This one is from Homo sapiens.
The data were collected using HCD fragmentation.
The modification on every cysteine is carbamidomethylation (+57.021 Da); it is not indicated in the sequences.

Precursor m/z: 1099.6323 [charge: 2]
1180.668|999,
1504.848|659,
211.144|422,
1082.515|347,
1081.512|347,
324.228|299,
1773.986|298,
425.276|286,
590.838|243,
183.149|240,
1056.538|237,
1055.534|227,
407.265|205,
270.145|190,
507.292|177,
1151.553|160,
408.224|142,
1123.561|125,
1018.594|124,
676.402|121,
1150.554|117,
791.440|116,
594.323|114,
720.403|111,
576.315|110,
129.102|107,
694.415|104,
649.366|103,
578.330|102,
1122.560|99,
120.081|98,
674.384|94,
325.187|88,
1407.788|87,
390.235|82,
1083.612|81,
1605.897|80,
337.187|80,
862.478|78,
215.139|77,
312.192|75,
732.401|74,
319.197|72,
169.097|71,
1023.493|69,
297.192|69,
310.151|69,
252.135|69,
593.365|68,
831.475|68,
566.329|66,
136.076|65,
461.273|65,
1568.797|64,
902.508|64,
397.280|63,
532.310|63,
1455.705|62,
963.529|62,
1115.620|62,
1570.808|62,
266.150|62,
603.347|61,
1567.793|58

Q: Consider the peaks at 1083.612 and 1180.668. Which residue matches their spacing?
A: That is a gap of 97.056, so it matches proline (P) (residue mass 97.053).

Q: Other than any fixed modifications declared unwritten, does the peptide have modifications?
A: No, none.

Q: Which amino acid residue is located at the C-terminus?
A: Lysine (K)

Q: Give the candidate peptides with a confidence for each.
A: PLLTPATPGGLPPAAAVAAAAATAK - 99%

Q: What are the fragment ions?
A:
- 129.102: y1-H2O
- 169.097: internal PA
- 183.149: a2
- 211.144: b2
- 215.139: internal LT
- 252.135: internal TPA-H2O
- 266.150: internal PPA
- 270.145: internal TPA
- 312.192: internal LTP
- 319.197: y3
- 324.228: b3
- 325.187: internal PGGL
- 337.187: internal PPAA
- 390.235: y4
- 397.280: a4
- 407.265: b4-H2O
- 408.224: internal PPAAA
- 425.276: b4
- 461.273: y5
- 507.292: internal PPAAAV
- 532.310: y6
- 590.838: y14^2
- 593.365: b6
- 603.347: y7
- 674.384: y8
- 676.402: b7-H2O
- 694.415: b7
- 1018.594: b11
- 1083.612: y13
- 1180.668: y14
- 1407.788: y17
- 1504.848: y18
- 1605.897: y19
- 1773.986: y21

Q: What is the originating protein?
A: Poly(U)-binding-splicing factor PUF60 (PUF60, Q9UHX1), residues 308 to 332.

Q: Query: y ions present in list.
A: y3, y4, y5, y6, y7, y8, y13, y14, y17, y18, y19 and y21.

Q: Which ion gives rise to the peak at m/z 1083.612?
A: The peak at m/z 1083.612 belongs to y13, i.e. the last 13 residues (PAAAVAAAAATAK), charge 1+.

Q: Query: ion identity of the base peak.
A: You are looking at y14 at m/z 1180.668, which corresponds to the last 14 residues (PPAAAVAAAAATAK), charge 1+.